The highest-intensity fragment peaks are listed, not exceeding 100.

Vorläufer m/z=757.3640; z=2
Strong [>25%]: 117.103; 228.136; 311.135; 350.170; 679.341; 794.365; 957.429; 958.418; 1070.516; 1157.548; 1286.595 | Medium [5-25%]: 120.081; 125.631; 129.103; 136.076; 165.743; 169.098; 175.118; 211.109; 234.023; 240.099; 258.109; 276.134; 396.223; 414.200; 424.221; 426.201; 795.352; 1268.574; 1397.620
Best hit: VQESIYDEFVER (prob. 99%)
Modified residues: none
Formula: C67H100N16O24
Mass error: +2.5 ppm
Backbone bonds with an ion: 7 of 11
Neutral mass: 1512.713 Da
Cleavage: one end was not made by the enzyme
Ions assigned: 1286.595 is y10; 957.429 is y7; 1157.548 is y9; 228.136 is b2; 794.365 is y6; 1070.516 is y8; 679.341 is y5; 120.081 is F immonium; 1268.574 is y10-H2O; 175.118 is y1; 136.076 is Y immonium; 426.201 is b4-H2O; 1397.620 is y11-NH3; 211.109 is b2-NH3; 240.099 is int. QE-H2O; 258.109 is int. QE

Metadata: Organism: Danio rerio. Sample conditions: material: gut; genotype: wild type. Cleavage enzyme: trypsin. Acquisition: HCD on Orbitrap Exploris 480.